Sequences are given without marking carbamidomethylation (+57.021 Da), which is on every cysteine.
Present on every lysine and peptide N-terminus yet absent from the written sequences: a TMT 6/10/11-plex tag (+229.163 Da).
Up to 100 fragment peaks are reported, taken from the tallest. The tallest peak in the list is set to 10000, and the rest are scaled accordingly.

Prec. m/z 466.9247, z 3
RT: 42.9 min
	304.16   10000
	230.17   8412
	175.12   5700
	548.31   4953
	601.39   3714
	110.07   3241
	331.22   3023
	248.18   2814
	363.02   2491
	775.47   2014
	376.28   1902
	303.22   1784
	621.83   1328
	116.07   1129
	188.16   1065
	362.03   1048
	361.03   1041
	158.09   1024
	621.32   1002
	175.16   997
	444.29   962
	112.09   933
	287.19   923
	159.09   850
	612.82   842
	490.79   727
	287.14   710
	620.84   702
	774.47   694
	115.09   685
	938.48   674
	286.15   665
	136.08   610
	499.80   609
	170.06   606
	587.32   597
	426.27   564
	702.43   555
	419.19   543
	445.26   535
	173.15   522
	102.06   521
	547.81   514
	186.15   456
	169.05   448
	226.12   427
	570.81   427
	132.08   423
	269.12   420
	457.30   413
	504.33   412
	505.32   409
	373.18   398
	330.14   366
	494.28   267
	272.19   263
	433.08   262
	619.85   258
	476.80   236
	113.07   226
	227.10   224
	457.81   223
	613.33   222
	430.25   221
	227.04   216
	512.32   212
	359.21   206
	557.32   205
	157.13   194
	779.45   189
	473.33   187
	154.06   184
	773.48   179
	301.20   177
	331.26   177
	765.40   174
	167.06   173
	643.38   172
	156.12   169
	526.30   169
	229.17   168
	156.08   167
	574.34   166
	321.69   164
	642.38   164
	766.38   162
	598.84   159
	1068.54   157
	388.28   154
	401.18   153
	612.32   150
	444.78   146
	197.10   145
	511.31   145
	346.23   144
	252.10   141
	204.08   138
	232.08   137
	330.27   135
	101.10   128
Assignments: y1 +R = 175.12 | y2 +E = 304.16 | y3 +N(deam) = 419.19 | b1 +T = 331.22 | b2 +Y = 494.28 | b3++ +K = 426.27 | b4++ +E = 490.79 | b5++ +N(deam) = 548.31 | b6++ +E = 612.82 | y1-NH3 = 158.09 | y2-H2O = 286.15 | y2-NH3 = 287.14 | y3-H2O = 401.18 | a1 = 303.22 | internal-YKEN(deam) = 765.40 | imm. E = 102.06 | imm. R-NH3 = 112.09 | imm. Y = 136.08 | whole tag = 230.17
Best candidate: TYKEN(deam)ER
Assignment confidence: 0.99
Formula: C55[13C]8H101N13[15N]2O20
Calculated mass: 1397.7556 Da
Precursor error: -2.4 ppm
Cleavages seen: 6 of 6
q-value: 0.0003
From protein: Sushi domain-containing protein (CFH, A0ABI7ZF47)
Residues: 226-232
Precursor neutral mass: 1397.752 Da

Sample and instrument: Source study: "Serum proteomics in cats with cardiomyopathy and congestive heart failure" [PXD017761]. Sampled organism(s): Felis catus. Sample conditions: material: serum. The proteins had been digested by trypsin. Instrument used: Q Exactive.